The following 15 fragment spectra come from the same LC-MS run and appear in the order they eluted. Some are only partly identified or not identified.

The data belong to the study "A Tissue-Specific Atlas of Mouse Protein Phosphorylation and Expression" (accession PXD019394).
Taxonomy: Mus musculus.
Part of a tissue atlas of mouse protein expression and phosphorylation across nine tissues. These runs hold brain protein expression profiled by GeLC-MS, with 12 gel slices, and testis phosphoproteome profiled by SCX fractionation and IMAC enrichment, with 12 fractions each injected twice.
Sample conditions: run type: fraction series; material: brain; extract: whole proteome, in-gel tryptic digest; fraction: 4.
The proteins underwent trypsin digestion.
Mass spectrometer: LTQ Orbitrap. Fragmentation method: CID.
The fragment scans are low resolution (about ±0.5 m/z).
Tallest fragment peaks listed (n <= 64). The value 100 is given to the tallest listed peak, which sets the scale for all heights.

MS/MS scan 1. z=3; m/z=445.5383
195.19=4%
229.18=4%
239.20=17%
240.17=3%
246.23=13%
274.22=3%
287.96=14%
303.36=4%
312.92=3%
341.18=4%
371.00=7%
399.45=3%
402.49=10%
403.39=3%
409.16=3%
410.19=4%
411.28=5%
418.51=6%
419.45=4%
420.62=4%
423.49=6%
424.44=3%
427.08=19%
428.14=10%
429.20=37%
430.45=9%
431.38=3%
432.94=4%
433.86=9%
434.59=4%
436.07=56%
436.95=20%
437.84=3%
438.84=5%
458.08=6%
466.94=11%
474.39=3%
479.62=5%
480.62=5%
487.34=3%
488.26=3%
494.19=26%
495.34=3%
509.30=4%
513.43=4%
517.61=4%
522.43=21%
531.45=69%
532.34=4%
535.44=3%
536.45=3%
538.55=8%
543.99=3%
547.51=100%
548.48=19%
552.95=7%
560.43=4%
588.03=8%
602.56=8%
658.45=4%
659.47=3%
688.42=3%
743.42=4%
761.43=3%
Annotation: y2 +KR 303.36, y5²⁺ +GVD 287.96, y7²⁺ +NN(deam) 402.49, y8²⁺ +E 466.94, y9²⁺ +E 531.45, b2 +C(cam)L 274.22, y9-H2O²⁺ 522.43, a2 246.23
Hits:
  C(cam)LEENN(deam)GVDKR - uncertain
  C(cam)LEEN(deam)NGVDKR - outside chance
  C(cam)IEEN(deam)NGVDKR - outside chance

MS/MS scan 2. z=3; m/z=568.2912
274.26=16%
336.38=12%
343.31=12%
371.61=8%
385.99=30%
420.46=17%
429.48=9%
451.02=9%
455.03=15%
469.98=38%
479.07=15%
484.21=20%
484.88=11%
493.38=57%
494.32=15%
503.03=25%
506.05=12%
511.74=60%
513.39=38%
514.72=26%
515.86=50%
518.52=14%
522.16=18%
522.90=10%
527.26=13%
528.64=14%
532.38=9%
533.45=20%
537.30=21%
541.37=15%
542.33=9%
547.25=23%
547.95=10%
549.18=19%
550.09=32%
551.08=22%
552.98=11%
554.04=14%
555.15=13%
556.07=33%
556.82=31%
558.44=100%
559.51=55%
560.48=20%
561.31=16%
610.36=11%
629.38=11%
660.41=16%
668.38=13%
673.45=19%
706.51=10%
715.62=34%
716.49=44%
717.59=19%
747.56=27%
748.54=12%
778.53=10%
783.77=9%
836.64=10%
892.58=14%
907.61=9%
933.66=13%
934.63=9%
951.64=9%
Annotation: y2 +VR 274.26, y6 660.41, y7 +S 747.56, y9 +SV 933.66, b5 558.44, b7²⁺ +IV 385.99, b8²⁺ +S 429.48, b9²⁺ +V 479.07, b12²⁺ +SVN(deam) 629.38, b14²⁺ +GD 715.62, b9-H2O²⁺ 469.98, b10-H2O²⁺ 513.39, y7 13C 748.54, y9 13C 934.63
Hits:
  HPEGHIVSVSVN(deam)GDVR - probable
Bonds covered: 7 of 15

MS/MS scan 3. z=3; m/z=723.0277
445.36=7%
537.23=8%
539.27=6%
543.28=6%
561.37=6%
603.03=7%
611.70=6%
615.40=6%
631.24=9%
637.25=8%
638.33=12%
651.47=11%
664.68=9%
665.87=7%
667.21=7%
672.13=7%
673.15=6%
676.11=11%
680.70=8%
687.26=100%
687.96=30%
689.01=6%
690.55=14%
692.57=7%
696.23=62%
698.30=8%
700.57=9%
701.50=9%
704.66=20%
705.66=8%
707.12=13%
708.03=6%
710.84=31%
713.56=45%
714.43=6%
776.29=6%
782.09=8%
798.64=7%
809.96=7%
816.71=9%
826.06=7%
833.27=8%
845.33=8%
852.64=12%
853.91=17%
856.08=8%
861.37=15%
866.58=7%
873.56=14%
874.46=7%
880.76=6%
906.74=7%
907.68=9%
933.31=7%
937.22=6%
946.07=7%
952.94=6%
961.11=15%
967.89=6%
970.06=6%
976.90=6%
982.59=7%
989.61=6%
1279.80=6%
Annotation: y4 445.36, y6 +EG 631.24, y8 +AN 816.71, y9 +G 873.56, y13²⁺ 615.40, y18²⁺ 853.91, y20²⁺ +SA 933.31, y21²⁺ +L 989.61, b9 866.58, b15²⁺ 676.11, b18²⁺ +ANE 833.27, b19²⁺ +G 861.37, b8-H2O 701.50, b19-H2O²⁺ 852.64, y9 13C 874.46
Hits:
  STLSATSAFAIATAGANEGPSNK as its M+1 isotope - probable
Bonds covered: 10 of 22

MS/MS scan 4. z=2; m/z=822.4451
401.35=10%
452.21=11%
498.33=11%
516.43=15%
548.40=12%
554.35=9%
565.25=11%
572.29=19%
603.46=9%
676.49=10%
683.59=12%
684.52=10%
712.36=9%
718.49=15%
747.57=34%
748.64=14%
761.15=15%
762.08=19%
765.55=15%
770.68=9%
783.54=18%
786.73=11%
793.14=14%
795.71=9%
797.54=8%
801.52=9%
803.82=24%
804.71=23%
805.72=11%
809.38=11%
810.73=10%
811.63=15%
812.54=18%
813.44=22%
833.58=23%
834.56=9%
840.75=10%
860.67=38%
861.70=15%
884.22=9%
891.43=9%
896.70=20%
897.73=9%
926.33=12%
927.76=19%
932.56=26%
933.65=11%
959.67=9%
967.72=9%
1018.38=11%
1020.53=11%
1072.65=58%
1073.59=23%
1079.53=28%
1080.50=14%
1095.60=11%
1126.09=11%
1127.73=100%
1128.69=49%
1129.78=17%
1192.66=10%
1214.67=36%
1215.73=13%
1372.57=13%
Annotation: y4 548.40, y5 +Q 676.49, y6 +A 747.57, y7 +I 860.67, y8 +V 959.67, y10 +PA 1127.73, y11 +S 1214.67, b5 516.43, b8 +PAV 783.54, b9 +I 896.70, b10 +A 967.72, b11 +Q 1095.60, b5-H2O 498.33, a4 401.35, b8-H2O or y14²⁺ 765.55, y6 13C 748.64, y7 13C 861.70, b9 13C 897.73, y10 13C 1128.69, y11 13C 1215.73
Hits:
  LSDLSPAVIAQTNWK as its M+1 isotope - secure
Bonds covered: 7 of 14

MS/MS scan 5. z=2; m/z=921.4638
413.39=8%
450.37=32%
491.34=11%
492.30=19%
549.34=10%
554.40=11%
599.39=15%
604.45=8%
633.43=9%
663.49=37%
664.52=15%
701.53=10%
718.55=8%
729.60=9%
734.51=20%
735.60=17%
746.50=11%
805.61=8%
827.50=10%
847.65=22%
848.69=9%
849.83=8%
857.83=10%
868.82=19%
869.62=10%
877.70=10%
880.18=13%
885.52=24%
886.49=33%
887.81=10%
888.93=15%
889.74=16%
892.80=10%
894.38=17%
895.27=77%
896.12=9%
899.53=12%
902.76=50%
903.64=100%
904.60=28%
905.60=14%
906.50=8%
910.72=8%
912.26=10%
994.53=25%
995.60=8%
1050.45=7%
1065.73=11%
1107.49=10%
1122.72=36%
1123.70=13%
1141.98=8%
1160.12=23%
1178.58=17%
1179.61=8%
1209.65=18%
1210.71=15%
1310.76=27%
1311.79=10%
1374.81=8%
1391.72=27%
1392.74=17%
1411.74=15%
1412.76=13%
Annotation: y3 +FQR 450.37, y4 +V 549.34, y5 +N 663.49, y6 +A 734.51, y7 +L 847.65, y9 +AM(ox) 1065.73, y10 +G 1122.72, y11 +S 1209.65, y12 +T 1310.76, y13 +T 1411.74, b11 1107.49, b12 +A 1178.58, b14 +NV 1391.72, b4-NH3 413.39, b7-H2O 701.53, b14-NH3 1374.81, a6 604.45, b10 or y8 994.53, prec-H2O²⁺ 912.26, y5 13C 664.52, y7 13C 848.69, y10 13C 1123.70, b12 13C 1179.61, y11 13C 1210.71, y12 13C 1311.79, b14 13C 1392.74, y13 13C 1412.76
Hits:
  MGQLTTSGAM(ox)LANVFQR as its M+1 isotope - secure
Bonds covered: 10 of 16

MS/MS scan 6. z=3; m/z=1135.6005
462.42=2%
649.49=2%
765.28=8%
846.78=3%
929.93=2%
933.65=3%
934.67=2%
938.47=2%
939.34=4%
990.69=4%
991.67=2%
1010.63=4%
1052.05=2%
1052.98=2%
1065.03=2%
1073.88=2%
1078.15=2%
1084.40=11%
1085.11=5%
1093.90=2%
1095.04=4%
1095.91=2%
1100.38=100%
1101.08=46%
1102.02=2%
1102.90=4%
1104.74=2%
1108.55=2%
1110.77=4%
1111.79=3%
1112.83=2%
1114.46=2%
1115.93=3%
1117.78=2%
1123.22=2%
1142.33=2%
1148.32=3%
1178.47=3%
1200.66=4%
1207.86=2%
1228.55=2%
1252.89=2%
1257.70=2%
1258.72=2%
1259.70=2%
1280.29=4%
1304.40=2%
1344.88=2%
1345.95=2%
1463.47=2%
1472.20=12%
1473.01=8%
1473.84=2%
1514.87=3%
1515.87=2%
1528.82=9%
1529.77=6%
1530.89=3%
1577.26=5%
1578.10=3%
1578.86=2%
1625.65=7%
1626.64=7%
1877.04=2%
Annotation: y9 933.65, y10 +G 990.69, y12 +PL 1200.66, y13 +G 1257.70, y16 +PSS 1528.82, y16²⁺ 765.28, y17²⁺ +Y 846.78, y30²⁺ 1472.20, y33²⁺ +PPI 1625.65, b12 1110.77, b23²⁺ 1102.90, y9 13C 934.67, y10 13C 991.67, b12 13C 1111.79, y16 13C 1529.77
Hits:
  GPPPIPGVGKPLPPSYGTYPSSGPLGPGSTSSLER as its M+1 isotope - probable
Bonds covered: 9 of 34

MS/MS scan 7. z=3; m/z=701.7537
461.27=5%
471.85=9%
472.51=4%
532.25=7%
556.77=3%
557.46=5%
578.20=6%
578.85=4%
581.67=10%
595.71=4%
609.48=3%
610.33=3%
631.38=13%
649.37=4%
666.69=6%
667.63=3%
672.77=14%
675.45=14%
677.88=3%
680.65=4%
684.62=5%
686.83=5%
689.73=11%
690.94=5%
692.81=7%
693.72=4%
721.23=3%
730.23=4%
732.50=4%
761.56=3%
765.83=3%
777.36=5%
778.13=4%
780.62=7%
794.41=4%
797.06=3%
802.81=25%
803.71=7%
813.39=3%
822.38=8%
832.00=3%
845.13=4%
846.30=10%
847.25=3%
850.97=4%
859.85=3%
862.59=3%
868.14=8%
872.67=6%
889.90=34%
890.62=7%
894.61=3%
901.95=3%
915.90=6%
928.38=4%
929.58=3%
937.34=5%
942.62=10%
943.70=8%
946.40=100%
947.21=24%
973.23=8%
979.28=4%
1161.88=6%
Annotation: none
Hits: no peptide assigned

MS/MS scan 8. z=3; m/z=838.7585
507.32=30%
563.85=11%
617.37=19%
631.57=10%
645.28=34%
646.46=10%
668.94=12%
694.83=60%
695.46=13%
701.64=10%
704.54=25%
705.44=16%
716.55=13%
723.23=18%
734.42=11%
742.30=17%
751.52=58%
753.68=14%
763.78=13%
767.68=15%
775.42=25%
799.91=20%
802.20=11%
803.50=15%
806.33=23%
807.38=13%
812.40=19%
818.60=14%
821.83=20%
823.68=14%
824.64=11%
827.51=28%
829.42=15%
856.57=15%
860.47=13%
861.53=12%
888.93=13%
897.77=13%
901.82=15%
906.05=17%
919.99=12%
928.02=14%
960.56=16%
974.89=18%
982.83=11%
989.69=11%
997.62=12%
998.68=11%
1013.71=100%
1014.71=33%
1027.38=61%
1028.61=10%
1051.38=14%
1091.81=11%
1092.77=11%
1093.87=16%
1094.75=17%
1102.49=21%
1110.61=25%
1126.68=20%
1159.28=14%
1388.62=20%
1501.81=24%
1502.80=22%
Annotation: y6 617.37, y7 +S 704.54, y8 +V 803.50, y10 +PL 1013.71, y10²⁺ 507.32, y11 +L 1126.68, y11²⁺ 563.85, b7 775.42, b13²⁺ 645.28, b14 +V 1388.62, b14²⁺ 694.83, b15 +L 1501.81, b15²⁺ 751.52, b16²⁺ +P 799.91, b17²⁺ +L 856.57, b18²⁺ +V 906.05, b22²⁺ 1093.87, y10 13C 1014.71, b15 13C 1502.80
Hits:
  VEC(pam)VGSEGASEGIVLPLVSSNSGPR - outside chance

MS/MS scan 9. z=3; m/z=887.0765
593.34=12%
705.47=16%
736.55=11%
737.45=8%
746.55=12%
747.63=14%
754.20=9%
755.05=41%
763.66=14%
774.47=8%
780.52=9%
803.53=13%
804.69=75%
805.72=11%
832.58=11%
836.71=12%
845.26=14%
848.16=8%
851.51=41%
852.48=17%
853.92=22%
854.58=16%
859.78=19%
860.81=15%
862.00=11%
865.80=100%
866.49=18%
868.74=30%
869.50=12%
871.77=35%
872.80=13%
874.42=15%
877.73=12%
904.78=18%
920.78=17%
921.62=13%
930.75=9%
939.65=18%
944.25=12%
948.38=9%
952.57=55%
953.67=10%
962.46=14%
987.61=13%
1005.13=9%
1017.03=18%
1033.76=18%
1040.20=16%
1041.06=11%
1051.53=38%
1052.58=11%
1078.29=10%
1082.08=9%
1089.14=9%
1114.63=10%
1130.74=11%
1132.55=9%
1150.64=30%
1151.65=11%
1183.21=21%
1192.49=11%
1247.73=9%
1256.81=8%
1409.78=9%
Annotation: y6 736.55, y7 +D 851.51, y8 +T 952.57, y9 +V 1051.53, y10 +V 1150.64, y19²⁺ 1005.13, y20²⁺ +G 1033.76, b5 593.34, b14 1409.78, b14²⁺ 705.47, b15²⁺ +V 755.05, b16²⁺ +V 804.69, b17²⁺ +V 853.92, b18²⁺ +T 904.78, b24²⁺ 1256.81, y7 13C 852.48, y8 13C 953.67, y9 13C 1052.58, y10 13C 1151.65
Hits:
  NFAM(ox)IGLGC(cam)GEGGEVVVTDMDTIEK as its M+1 isotope - probable
Bonds covered: 9 of 24

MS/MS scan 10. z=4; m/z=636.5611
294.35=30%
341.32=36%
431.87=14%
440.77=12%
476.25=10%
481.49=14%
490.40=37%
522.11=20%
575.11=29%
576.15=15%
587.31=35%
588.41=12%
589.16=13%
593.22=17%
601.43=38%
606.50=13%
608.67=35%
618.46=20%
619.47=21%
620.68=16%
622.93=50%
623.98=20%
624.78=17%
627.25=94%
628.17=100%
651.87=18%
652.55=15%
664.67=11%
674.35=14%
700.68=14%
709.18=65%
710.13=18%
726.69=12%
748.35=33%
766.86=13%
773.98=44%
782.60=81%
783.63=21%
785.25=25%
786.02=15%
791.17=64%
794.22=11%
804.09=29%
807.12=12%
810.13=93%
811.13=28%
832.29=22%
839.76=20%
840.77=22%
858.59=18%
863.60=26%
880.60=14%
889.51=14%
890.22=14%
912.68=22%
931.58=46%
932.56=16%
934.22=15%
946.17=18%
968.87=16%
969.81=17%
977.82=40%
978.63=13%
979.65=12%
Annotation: y5 606.50, y11²⁺ 651.87, y12²⁺ +N 709.18, y13²⁺ +F 782.60, y14²⁺ +V 832.29, y15²⁺ +D 889.51, y16²⁺ +L 946.17, b7²⁺ 440.77, b8²⁺ +V 490.40, b11²⁺ +FNS 664.67, b15²⁺ 912.68, b16²⁺ +L 968.87, y10²⁺ or b15³⁺ 608.67, b7 or y15-H2O²⁺ 880.60
Hits:
  QC(cam)HLLLDVFNSTEHELTVC(cam)AR as its M+1 isotope - probable
Bonds covered: 9 of 20

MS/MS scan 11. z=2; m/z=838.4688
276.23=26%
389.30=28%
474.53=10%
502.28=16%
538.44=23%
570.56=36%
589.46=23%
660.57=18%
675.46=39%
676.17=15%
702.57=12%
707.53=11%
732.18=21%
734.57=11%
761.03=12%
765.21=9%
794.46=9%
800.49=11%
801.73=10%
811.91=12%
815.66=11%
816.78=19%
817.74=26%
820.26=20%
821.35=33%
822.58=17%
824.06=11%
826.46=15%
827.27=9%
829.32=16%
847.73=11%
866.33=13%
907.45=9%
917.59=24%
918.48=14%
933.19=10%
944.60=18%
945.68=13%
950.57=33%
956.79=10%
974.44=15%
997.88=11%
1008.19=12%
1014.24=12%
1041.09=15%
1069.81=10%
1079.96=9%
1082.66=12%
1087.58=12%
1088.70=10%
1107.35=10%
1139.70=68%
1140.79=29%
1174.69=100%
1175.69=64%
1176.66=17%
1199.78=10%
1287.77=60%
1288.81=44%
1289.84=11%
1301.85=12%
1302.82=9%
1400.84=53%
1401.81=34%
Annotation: y5 589.46, y6 +I 702.57, y7 +I 815.66, y8 +E 944.60, y10 +N(deam)D 1174.69, y11 +L 1287.77, y12 +I 1400.84, y13²⁺ +Q 765.21, b2 +FQ 276.23, b3 +I 389.30, b4 +L 502.28, b8 974.44, b9 +I 1087.58, b11 +TI 1301.85, y8 13C 945.68, b9 13C 1088.70, y10 13C 1175.69, y11 13C 1288.81, b11 13C 1302.82, y12 13C 1401.81
Hits:
  FQILN(deam)DEIITILDK - probable
Bonds covered: 9 of 13

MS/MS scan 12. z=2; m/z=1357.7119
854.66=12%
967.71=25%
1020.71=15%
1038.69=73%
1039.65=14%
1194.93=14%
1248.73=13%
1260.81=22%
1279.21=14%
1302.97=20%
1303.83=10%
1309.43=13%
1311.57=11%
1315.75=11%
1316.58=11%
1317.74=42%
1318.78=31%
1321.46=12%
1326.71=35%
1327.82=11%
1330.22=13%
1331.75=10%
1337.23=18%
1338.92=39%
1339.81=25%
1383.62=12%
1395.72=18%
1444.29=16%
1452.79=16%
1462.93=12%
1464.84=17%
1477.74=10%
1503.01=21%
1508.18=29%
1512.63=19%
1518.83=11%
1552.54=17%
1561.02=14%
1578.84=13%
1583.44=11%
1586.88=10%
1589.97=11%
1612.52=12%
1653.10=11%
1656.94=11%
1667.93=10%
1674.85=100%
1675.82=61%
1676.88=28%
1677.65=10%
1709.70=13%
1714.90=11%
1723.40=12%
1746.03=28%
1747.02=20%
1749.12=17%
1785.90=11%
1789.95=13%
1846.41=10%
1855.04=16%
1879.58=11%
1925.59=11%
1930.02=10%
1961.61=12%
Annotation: y11 1260.81, y12 +G 1317.74, y13 +F 1464.84, y15 +PL 1674.85, y16 +A 1746.03, y18 +AL 1930.02, b8 854.66, b9 +L 967.71, b10 +A 1038.69, b12 +PL 1248.73, b13 +F 1395.72, b14 +G 1452.79, y15-H2O 1656.94, b10-H2O 1020.71, b10 13C 1039.65, y12 13C 1318.78, y15 13C 1675.82, y16 13C 1747.02
Hits:
  KPLDDTLALAPLFGPPLESAFDEQK as its M+2 isotope - probable
Bonds covered: 7 of 24

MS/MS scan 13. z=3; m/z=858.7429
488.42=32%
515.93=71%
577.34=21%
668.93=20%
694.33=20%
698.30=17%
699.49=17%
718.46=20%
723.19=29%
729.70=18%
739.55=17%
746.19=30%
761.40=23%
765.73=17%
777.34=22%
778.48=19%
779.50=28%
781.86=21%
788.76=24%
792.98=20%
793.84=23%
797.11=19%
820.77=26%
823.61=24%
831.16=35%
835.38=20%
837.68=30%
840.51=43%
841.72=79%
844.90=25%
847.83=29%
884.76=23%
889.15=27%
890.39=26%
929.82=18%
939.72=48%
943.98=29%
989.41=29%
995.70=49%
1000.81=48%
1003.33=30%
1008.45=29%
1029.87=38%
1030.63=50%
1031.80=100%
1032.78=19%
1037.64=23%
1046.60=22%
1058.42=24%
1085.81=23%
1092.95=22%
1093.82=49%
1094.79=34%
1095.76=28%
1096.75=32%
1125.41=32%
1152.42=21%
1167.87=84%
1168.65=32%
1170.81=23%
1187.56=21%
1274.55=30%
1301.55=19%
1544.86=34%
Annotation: y5 577.34, y9 1030.63, y9²⁺ 515.93, y11 +DE 1274.55, y12²⁺ +L 694.33, y17²⁺ 995.70, y20²⁺ +ISL 1152.42, b7 698.30, b11 1187.56, b14 +LDE 1544.86, b13-H2O²⁺ 699.49, a10 1046.60
Hits:
  N(deam)GVISLIDC(cam)TLLDEPENLDDEAK - favoured

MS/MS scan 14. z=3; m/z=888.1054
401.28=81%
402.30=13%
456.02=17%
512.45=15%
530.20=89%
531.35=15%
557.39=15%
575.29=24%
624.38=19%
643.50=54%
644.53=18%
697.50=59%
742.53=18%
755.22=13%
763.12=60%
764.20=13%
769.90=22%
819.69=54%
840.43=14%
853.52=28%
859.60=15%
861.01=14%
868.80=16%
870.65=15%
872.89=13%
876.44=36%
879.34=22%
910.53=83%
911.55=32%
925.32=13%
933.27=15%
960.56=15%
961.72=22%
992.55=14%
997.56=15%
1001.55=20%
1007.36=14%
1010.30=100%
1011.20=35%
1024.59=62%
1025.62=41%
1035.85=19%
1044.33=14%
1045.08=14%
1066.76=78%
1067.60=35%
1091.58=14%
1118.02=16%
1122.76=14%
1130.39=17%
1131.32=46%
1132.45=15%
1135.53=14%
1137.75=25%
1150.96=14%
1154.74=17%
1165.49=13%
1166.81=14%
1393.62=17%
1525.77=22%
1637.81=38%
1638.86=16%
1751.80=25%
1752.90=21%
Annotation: y3 +PER 401.28, y4 +E 530.20, y5 +L 643.50, y6 +V 742.53, y8 +PA 910.53, y8²⁺ 456.02, y9 +N 1024.59, y10 +I 1137.75, y18²⁺ 1044.33, y19²⁺ +F 1118.02, b4 575.29, b9 1135.53, b11 +EE 1393.62, b11²⁺ 697.50, b12²⁺ +M 763.12, b13 +I 1637.81, b13²⁺ 819.69, b14 +N 1751.80, b14²⁺ 876.44, b15²⁺ +P 925.32, b16²⁺ +A 960.56, b17²⁺ +V 1010.30, b18²⁺ +L 1066.76, b19²⁺ +E 1131.32, b4-H2O 557.39, y3 13C 402.30, y4 13C 531.35, y5 13C 644.53, y8 13C 911.55, y9 13C 1025.62, b13 13C 1638.86, b14 13C 1752.90
Hits:
  QLWFPSNYVEEMINPAVLEPER as its M+1 isotope - probable
Bonds covered: 12 of 21

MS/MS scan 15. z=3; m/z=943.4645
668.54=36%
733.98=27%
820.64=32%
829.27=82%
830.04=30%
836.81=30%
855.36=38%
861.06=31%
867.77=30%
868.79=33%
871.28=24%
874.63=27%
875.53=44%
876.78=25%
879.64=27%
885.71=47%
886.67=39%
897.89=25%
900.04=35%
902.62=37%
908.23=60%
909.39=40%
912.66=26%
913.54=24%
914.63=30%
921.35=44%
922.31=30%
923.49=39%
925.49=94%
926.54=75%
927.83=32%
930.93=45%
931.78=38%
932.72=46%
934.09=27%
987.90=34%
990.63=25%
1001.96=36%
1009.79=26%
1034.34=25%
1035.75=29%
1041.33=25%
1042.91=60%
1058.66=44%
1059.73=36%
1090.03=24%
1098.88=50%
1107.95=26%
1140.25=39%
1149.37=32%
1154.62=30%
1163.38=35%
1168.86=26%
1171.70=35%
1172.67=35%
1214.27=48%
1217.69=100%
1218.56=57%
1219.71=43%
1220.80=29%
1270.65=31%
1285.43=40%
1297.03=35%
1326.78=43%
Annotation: y7 874.63, y9 +AI 1058.66, y10 +I 1171.70, y11 +V 1270.65, y25³⁺ 914.63, b18²⁺ 921.35, b18-H2O²⁺ 912.66, b21-H2O²⁺ 1090.03, y9 13C 1059.73
Hits:
  SQESHISNSVTSGEN(deam)VIAIELELENK - favoured
  SQESHISN(deam)SVTSGENVIAIELELENK - outside chance
  SQ(deam)ESHISNSVTSGENVIAIELELENK - outside chance
Too few site-determining ions to place the modification firmly.